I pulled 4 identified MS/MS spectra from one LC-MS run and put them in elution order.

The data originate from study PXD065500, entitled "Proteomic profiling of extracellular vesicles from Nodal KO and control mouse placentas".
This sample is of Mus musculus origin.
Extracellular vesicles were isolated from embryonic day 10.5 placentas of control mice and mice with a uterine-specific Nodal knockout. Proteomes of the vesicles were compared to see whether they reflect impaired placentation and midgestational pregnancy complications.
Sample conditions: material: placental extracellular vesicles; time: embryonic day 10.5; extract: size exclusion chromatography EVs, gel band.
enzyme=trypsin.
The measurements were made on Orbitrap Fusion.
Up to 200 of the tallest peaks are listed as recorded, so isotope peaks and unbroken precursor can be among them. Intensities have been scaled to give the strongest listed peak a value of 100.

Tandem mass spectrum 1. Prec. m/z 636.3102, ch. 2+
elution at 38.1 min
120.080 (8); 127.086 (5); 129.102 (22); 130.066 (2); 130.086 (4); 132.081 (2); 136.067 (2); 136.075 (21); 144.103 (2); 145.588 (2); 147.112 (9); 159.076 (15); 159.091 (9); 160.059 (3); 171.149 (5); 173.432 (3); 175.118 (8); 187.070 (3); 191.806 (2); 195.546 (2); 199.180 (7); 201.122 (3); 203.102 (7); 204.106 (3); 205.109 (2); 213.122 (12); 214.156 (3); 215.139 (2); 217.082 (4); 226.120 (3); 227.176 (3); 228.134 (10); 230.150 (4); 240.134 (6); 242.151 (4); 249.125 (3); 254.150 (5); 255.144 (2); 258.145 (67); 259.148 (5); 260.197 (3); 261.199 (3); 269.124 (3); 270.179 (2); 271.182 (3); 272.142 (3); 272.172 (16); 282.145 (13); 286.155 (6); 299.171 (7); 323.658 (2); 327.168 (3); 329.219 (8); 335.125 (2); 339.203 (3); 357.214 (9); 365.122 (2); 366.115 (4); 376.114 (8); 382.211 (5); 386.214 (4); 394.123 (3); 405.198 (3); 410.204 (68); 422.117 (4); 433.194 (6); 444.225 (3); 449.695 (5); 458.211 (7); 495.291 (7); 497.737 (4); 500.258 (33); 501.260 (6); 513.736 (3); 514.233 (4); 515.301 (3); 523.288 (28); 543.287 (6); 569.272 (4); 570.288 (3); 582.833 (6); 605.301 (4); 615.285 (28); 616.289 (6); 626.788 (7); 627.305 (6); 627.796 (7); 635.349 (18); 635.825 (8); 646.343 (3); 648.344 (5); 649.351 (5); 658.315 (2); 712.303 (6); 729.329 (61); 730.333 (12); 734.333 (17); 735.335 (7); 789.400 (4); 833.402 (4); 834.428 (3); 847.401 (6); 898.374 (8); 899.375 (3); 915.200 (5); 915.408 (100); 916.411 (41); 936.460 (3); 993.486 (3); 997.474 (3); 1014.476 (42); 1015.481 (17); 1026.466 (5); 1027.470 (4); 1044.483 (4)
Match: TGVVWNN(deam)NNPR
Reliability: 85%
Close rivals: none in contention
Elemental formula: C54H82N18O18 | Explained intensity: 52%
Peak annotations: 915.408 [y(7)]; 258.145 [b(3)]; 729.329 [y(6)]; 1014.476 [y(8)]; 916.411 [y(7)+i]; 500.258 [y(4)]; 615.285 [y(5)]; 1015.481 [y(8)+i]; 272.172 [y(2)]; 159.076 [b(2)]; 730.333 [y(6)+i]; 357.214 [b(4)]; 159.091 [immonium W]; 175.118 [y(1)]; 329.219 [a(4)]; 898.374 [y(7)-NH3]; 458.211 [y(7)²⁺]; 627.796 [precursor-H2O²⁺+i]; 712.303 [y(6)-NH3]; 501.260 [y(4)+i]; 627.305 [precursor-H2O²⁺]; 286.155 [int. VW]; 616.289 [y(5)+i]; 240.134 [b(3)-H2O]; 449.695 [y(7)-NH3²⁺]; 259.148 [b(3)+i]; 386.214 [y(3)]; 230.150 [a(3)]; 899.375 [y(7)-NH3+i]; 339.203 [b(4)-H2O]; 255.144 [y(2)-NH3]

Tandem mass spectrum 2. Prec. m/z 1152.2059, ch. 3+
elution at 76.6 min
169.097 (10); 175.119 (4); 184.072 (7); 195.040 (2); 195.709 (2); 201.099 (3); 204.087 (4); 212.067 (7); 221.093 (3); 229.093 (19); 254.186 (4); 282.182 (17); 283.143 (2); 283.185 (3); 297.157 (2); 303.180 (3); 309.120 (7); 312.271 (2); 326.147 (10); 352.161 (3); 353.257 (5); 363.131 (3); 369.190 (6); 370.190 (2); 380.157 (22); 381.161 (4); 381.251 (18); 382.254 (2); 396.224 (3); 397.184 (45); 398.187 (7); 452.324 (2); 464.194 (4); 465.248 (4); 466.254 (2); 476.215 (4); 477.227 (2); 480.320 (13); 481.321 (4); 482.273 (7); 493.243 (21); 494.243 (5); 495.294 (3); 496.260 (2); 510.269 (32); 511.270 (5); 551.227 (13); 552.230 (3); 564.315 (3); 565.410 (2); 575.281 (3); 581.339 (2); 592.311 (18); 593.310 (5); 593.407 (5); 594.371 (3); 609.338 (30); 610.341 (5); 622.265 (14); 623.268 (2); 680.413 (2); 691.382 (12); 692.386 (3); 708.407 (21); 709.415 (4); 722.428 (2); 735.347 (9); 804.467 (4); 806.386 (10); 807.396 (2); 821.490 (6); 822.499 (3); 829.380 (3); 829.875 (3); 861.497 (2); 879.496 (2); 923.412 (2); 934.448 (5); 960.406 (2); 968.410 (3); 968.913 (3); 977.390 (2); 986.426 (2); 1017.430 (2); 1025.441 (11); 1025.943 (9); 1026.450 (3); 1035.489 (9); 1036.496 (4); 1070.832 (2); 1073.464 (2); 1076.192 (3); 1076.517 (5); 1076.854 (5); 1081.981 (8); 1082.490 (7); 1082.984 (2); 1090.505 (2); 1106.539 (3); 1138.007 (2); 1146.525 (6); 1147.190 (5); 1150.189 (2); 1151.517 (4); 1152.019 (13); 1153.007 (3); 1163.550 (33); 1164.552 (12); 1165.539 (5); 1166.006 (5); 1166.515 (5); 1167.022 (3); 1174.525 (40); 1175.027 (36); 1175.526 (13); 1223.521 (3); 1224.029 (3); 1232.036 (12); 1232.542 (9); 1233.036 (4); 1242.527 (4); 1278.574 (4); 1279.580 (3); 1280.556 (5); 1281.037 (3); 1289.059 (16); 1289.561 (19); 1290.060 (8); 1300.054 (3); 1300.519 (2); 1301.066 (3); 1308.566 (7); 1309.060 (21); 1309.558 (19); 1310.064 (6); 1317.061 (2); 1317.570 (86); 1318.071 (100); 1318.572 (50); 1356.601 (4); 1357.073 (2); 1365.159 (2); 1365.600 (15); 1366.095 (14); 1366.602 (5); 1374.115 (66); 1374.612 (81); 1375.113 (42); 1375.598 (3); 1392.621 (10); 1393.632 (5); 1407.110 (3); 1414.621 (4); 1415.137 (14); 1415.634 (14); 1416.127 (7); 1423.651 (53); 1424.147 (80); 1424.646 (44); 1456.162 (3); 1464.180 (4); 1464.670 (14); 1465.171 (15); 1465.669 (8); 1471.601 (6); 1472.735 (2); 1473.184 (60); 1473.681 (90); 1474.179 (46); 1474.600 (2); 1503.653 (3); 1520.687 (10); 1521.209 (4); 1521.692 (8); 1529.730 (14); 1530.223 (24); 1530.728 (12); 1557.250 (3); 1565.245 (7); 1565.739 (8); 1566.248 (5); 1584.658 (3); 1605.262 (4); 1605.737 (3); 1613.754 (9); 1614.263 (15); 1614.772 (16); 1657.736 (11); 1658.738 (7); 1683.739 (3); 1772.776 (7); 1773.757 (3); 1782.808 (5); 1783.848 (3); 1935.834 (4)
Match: NNPAIVVIGNN[+0.9840]GQINYDHQNDGATQALASC[+58.0055]QR
Reliability: 90%
Close rivals: none in contention
Peak annotations: 1318.071 [y(24)²⁺+i]; 1473.681 [y(27)²⁺+i]; 1317.570 [y(24)²⁺]; 1374.612 [y(25)²⁺+i]; 1424.147 [y(26)²⁺+i]; 1374.115 [y(25)²⁺]; 1473.184 [y(27)²⁺]; 1423.651 [y(26)²⁺]; 1318.572 [y(24)²⁺+2i]; 1474.179 [y(27)²⁺+2i]; 397.184 [b(4)]; 1424.646 [y(26)²⁺+2i]; 1375.113 [y(25)²⁺+2i]; 1174.525 [y(21)²⁺]; 1175.027 [y(21)²⁺+i]; 1163.550 [y(11)]; 510.269 [b(5)]; 609.338 [b(6)]; 1530.223 [y(28)²⁺+i]; 380.157 [b(4)-NH3]; 493.243 [b(5)-NH3]; 1309.060 [y(24)-NH3²⁺]; 708.407 [b(7)]; 229.093 [b(2)]; 1309.558 [y(24)-NH3²⁺+i]; 1289.561 [y(23)²⁺+i]; 592.311 [b(6)-NH3]; 381.251 [int. PAIV]; 282.182 [int. PAI]; 1289.059 [y(23)²⁺]; 1614.772 [y(30)²⁺+2i]; 1614.263 [y(30)²⁺+i]; 1465.171 [y(27)-NH3²⁺+i]; 1365.600 [y(25)-NH3²⁺]; 1529.730 [y(28)²⁺]; 1415.634 [y(26)-NH3²⁺+i]; 622.265 [y(5)]; 1464.670 [y(27)-NH3²⁺]; 1415.137 [y(26)-NH3²⁺]; 1366.095 [y(25)-NH3²⁺+i]; 1175.526 [y(21)²⁺+2i]; 480.320 [int. PAIVV]; 551.227 [y(4)]; 691.382 [b(7)-NH3]; 1232.036 [y(22)²⁺]; 1530.728 [y(28)²⁺+2i]; 1164.552 [y(11)+i]; 1657.736 [y(15)]; 1025.441 [y(18)²⁺]; 326.147 [b(3)]; 1392.621 [y(13)]; 169.097 [int. PA]; 1520.687 [y(14)]; 806.386 [y(7)]; 1613.754 [y(30)²⁺]; 735.347 [y(6)]; 1035.489 [y(9)]; 1025.943 [y(18)²⁺+i]; 1232.542 [y(22)²⁺+i]; 1521.692 [y(28)-NH3²⁺+i]; 1290.060 [y(23)²⁺+2i]; 1465.669 [y(27)-NH3²⁺+2i]; 1565.739 [y(29)²⁺+i]; 1081.981 [y(19)²⁺]; 1416.127 [y(26)-NH3²⁺+2i]; 1658.738 [y(15)+i]; 1772.776 [y(16)]; 1308.566 [y(24)-H2O²⁺]; 1565.245 [y(29)²⁺]; 309.120 [b(3)-NH3]; 212.067 [b(2)-NH3]; 398.187 [b(4)+i]; 482.273 [a(5)]; 1082.490 [y(19)²⁺+i]; 821.490 [b(8)]; 369.190 [a(4)]; 1310.064 [y(24)-NH3²⁺+2i]; 1393.632 [y(13)+i]; 610.341 [b(6)+i]; 1366.602 [y(25)-NH3²⁺+2i]; 1076.517 [y(30)³⁺+i]; 934.448 [y(8)]; 593.310 [b(6)-NH3+i]; 1566.248 [y(29)²⁺+2i]; 511.270 [b(5)+i]; 1280.556 [y(23)-NH3²⁺]; 593.407 [int. PAIVVI]; 494.243 [b(5)-NH3+i]; 1165.539 [y(11)+2i]; 1076.854 [y(30)³⁺+2i]; 1464.180 [y(27)-H2O²⁺]; 709.415 [b(7)+i]; 1036.496 [y(9)+i]; 381.161 [b(4)-NH3+i]; 464.194 [y(3)]; 1233.036 [y(22)²⁺+2i]; 175.119 [y(1)]; 1521.209 [y(28)-NH3²⁺]; 1278.574 [y(12)]; 481.321 [int. PAIVV+i]; 1605.262 [y(30)-NH3²⁺]; 804.467 [b(8)-NH3]; 1935.834 [y(17)]; 1076.192 [y(30)³⁺]; 1279.580 [y(12)+i]; 829.380 [y(15)²⁺]; 829.875 [y(15)²⁺+i]; 968.913 [y(17)²⁺+i]; 1281.037 [y(23)-NH3²⁺+i]; 1223.521 [y(22)-NH3²⁺]; 396.224 [int. NPAI]; 1224.029 [y(22)-NH3²⁺+i]; 692.386 [b(7)-NH3+i]; 1106.539 [y(10)]; 968.410 [y(17)²⁺]; 303.180 [y(2)]; 1503.653 [y(14)-NH3]; 822.499 [b(8)+i]; 1375.598 [y(25)²⁺+3i]; 1026.450 [y(18)²⁺+2i]; 552.230 [y(4)+i]; 201.099 [a(2)]; 283.185 [int. PAI+i]; 1773.757 [y(16)+i]; 382.254 [int. PAIV+i]; 1082.984 [y(19)²⁺+2i]; 283.143 [int. NPA]; 807.396 [y(7)+i]; 680.413 [a(7)]; 623.268 [y(5)+i]; 1073.464 [y(19)-NH3²⁺]; 581.339 [a(6)]; 370.190 [a(4)+i]; 861.497 [b(9)-NH3]

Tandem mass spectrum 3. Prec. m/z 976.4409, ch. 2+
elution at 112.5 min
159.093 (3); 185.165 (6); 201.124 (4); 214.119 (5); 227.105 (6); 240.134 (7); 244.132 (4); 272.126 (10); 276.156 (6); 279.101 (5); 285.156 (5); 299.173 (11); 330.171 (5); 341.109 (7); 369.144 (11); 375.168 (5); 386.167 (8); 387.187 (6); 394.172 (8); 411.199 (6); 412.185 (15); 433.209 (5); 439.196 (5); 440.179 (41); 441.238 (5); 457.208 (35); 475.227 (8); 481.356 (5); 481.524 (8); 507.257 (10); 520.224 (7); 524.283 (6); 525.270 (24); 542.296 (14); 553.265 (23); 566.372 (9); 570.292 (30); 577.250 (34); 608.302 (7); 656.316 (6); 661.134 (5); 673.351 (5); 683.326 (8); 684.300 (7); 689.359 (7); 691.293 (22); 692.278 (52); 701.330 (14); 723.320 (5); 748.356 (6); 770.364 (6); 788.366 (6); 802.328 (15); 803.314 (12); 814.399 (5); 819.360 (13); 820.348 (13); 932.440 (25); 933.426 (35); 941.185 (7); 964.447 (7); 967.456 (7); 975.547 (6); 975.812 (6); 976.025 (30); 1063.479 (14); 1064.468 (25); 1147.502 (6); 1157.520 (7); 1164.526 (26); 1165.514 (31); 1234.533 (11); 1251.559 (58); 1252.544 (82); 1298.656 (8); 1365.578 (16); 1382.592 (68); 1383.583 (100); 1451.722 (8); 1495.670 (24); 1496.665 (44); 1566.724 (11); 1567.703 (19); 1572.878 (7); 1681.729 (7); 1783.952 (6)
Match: N(deam)GVNALMSTMLQNGDEEK
Reliability: 95%
Close rivals: none in contention
Elemental formula: C78H130N22O32S2 | Explained intensity: 63%
Peak annotations: 1383.583 [y(12)+i]; 1252.544 [y(11)+i]; 1382.592 [y(12)]; 1251.559 [y(11)]; 440.179 [b(5)-NH3]; 457.208 [b(5)]; 577.250 [y(5)]; 1165.514 [y(10)+i]; 570.292 [b(6)]; 1164.526 [y(10)]; 932.440 [y(8)]; 1495.670 [y(13)]; 553.265 [b(6)-NH3]; 691.293 [y(6)]; 1567.703 [y(14)+i]; 1365.578 [y(12)-NH3]; 802.328 [y(7)-NH3]; 1063.479 [y(9)]; 701.330 [b(7)]; 542.296 [a(6)]; 819.360 [y(7)]; 299.173 [int. NAL]; 1566.724 [y(14)]; 1234.533 [y(11)-NH3]; 369.144 [b(4)-NH3]; 272.126 [b(3)]; 386.167 [b(4)]; 683.326 [b(7)-H2O]; 684.300 [b(7)-NH3]; 520.224 [y(4)]; 387.187 [y(3)-H2O]; 1147.502 [y(10)-NH3]; 276.156 [y(2)]; 788.366 [b(8)]; 214.119 [int. VN]; 439.196 [b(5)-H2O]; 433.209 [int. LMST]; 285.156 [int. VNA]; 244.132 [a(3)]

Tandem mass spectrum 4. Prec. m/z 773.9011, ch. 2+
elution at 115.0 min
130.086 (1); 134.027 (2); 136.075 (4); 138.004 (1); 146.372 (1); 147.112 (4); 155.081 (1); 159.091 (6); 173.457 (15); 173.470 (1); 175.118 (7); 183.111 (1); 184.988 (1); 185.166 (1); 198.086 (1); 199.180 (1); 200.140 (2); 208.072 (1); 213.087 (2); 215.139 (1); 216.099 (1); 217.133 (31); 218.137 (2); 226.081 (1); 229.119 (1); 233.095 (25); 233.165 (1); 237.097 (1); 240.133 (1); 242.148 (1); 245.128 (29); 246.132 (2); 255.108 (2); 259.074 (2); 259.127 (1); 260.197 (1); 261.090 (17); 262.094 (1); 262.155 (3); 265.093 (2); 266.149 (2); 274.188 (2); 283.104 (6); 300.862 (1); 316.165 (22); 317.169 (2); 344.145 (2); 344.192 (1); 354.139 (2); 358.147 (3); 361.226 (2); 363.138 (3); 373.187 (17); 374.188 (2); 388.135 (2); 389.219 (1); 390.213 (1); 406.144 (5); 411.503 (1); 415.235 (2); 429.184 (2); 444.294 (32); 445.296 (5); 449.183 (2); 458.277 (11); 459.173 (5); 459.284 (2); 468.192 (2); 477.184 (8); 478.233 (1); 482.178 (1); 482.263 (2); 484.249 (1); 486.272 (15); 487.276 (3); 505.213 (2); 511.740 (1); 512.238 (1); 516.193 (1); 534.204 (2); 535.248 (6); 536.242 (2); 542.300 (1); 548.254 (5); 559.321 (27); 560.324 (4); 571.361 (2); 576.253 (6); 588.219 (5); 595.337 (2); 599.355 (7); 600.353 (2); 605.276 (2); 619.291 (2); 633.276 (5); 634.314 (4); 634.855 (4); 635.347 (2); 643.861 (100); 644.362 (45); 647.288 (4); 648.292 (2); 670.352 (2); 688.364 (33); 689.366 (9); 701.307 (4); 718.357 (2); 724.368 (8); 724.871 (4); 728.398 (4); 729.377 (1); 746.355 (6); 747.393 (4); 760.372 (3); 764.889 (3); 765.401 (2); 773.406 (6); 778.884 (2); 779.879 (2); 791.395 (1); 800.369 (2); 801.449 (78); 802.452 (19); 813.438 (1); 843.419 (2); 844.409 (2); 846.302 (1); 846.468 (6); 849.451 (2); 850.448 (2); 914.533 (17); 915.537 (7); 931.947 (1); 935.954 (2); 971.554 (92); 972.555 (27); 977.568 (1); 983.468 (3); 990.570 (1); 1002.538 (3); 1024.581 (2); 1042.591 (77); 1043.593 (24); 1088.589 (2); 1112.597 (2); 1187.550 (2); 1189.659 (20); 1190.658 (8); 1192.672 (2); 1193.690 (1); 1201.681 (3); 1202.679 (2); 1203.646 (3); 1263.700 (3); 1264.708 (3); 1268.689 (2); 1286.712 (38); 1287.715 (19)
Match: VC[+58.0055]PFAGILEN[+0.9840]GIVR
Reliability: 90%
Close rivals: none in contention
Peak annotations: 643.861 [y(12)²⁺]; 971.554 [y(9)]; 801.449 [y(7)]; 1042.591 [y(10)]; 644.362 [y(12)²⁺+i]; 1286.712 [y(12)]; 688.364 [y(6)]; 444.294 [y(4)]; 217.133 [int. PF-CO]; 245.128 [int. PF]; 972.555 [y(9)+i]; 559.321 [y(5)]; 233.095 [a(2)]; 1043.593 [y(10)+i]; 316.165 [int. PFA]; 1189.659 [y(11)]; 802.452 [y(7)+i]; 1287.715 [y(12)+i]; 261.090 [b(2)]; 373.187 [int. PFAG]; 914.533 [y(8)]; 486.272 [int. PFAGI]; 689.366 [y(6)+i]; 1190.658 [y(11)+i]; 477.184 [int. C[+58.0055]PFA]; 724.368 [y(13)²⁺]; 175.118 [y(1)]; 915.537 [y(8)+i]; 599.355 [int. PFAGIL]; 576.253 [b(5)]; 746.355 [b(7)]; 406.144 [int. C[+58.0055]PF]; 633.276 [b(6)]; 548.254 [a(5)]; 445.296 [y(4)+i]; 560.324 [y(5)+i]; 724.871 [y(13)²⁺+i]; 634.855 [y(12)-H2O²⁺]; 358.147 [b(3)]; 487.276 [int. PFAGI+i]; 635.347 [y(12)-NH3²⁺]; 600.353 [int. PFAGIL+i]; 274.188 [y(2)]; 718.357 [a(7)]; 605.276 [a(6)]; 595.337 [y(11)²⁺]; 505.213 [b(4)]; 670.352 [y(6)-H2O]; 317.169 [int. PFA+i]; 218.137 [int. PF-CO+i]; 246.132 [int. PF+i]; 374.188 [int. PFAG+i]; 259.074 [int. C[+58.0055]P]; 1024.581 [y(10)-H2O]; 262.094 [b(2)+i]; 542.300 [y(5)-NH3]; 242.148 [int. AGI]; 389.219 [int. FAGI]